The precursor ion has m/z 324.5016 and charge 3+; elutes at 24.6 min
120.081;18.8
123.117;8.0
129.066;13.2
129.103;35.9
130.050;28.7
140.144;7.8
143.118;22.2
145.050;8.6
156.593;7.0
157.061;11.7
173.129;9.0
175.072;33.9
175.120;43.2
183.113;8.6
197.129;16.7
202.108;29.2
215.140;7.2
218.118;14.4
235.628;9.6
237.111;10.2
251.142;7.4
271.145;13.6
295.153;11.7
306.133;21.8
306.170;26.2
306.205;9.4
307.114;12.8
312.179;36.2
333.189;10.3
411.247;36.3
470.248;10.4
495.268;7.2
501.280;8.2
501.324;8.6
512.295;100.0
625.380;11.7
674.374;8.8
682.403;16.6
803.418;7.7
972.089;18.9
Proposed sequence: DSSGLTVHR (0.99)
PTMs: none; Theoretical neutral mass: 970.4832 Da; Bonds covered: 6 of 8; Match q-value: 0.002; Order not shown by the fragments: D1-S3
Peak identities: 156.593 -> y2^2+, 175.072 -> a2, 175.120 -> y1, 197.129 -> LT-H2O internal, 215.140 -> LT internal, 295.153 -> y2-NH3, 312.179 -> y2, 333.189 -> y6-NH3^2+, 411.247 -> y3, 495.268 -> y4-NH3, 512.295 -> y4, 625.380 -> y5, 682.403 -> y6

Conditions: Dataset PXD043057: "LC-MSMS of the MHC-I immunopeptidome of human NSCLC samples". The sample is from Homo sapiens. Sample conditions: material: lung tumor tissue; clinical group: non-small cell lung carcinoma; extract: MHC class I immunoprecipitation (W6/32), eluted peptides. Was there a digestion step? No, the peptides were measured without protease treatment. Instrument of acquisition: orbitrap.